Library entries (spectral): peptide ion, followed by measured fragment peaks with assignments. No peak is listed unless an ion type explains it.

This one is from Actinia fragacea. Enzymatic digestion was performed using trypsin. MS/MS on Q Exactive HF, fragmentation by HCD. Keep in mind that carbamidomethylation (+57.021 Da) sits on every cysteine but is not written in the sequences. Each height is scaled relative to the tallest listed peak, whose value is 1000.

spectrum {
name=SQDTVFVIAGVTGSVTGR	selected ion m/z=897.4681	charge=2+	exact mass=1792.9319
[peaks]
1017.565 = 1000 [y11]
1263.700 = 988 [y13]
833.443 = 944 [y9]
904.480 = 923 [y10]
1116.635 = 505 [y12]
414.160 = 346 [b4-H2O]
216.097 = 319 [b2]
677.354 = 281 [y7]
513.228 = 234 [b5-H2O]
175.118 = 221 [y1]
432.171 = 212 [b4]
331.124 = 187 [b3]
157.097 = 187 [int(GV)]
776.423 = 158 [y8]
576.306 = 156 [y6]
129.102 = 150 [int(GV-CO)]
298.139 = 133 [int(DTV-H2O)]
316.149 = 117 [int(DTV)]
531.237 = 116 [b5]
217.081 = 103 [int(DT)]
660.295 = 101 [b6-H2O]
1362.760 = 96 [y14]
777.367 = 91 [b7]
678.302 = 88 [b6]
503.241 = 86 [a5]
120.081 = 81 [imm F]
759.358 = 76 [b7-H2O]
101.071 = 76 [imm Q]
333.186 = 74 [y3]
327.128 = 70 [int(QDT-H2O)]
1578.828 = 69 [y16]
463.215 = 67 [int(DTVF)]
199.070 = 63 [b2-NH3]
1463.811 = 63 [y15]
314.098 = 61 [b3-NH3]
232.139 = 60 [y2]
519.286 = 51 [y5]
247.143 = 48 [int(VF)]
345.138 = 48 [int(QDT)]
201.123 = 46 [int(TV)]
244.092 = 46 [int(QD)]
}
Reliability: high

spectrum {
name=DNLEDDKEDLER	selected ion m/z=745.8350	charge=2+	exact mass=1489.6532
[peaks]
230.077 = 1000 [b2]
1019.462 = 508 [y8]
1148.504 = 473 [y9]
631.297 = 284 [y10^2+]
175.119 = 284 [y1]
661.315 = 278 [y5]
417.246 = 267 [y3]
789.409 = 248 [y6]
904.438 = 235 [y7]
343.162 = 194 [b3]
258.145 = 191 [int(KE)]
688.321 = 150 [y11^2+]
737.317 = 146 [precursor-NH3^2+]
532.272 = 143 [y4]
1130.499 = 102 [y9-H2O]
1261.586 = 101 [y10]
565.750 = 92 [y9-H2O^2+]
510.233 = 90 [y8^2+]
736.824 = 90 [precursor-H2O^2+]
1131.487 = 83 [y9-NH3]
1074.418 = 79 [b9]
575.261 = 75 [y9^2+ isotope]
574.756 = 72 [y9^2+]
202.082 = 70 [a2]
228.134 = 70 [int(NL)]
315.167 = 68 [a3]
1001.444 = 67 [y8-H2O]
200.139 = 65 [int(NL-CO)]
243.134 = 64 [int(LE)]
213.051 = 62 [b2-NH3]
212.066 = 59 [b2-H2O]
304.162 = 54 [y2]
215.139 = 48 [int(LE-CO)]
679.802 = 47 [y11-NH3^2+]
455.176 = 44 [b4-NH3]
102.055 = 41 [imm E]
514.261 = 41 [y4-H2O]
452.723 = 39 [y7^2+]
358.161 = 38 [int(LED)]
}
Reliability: high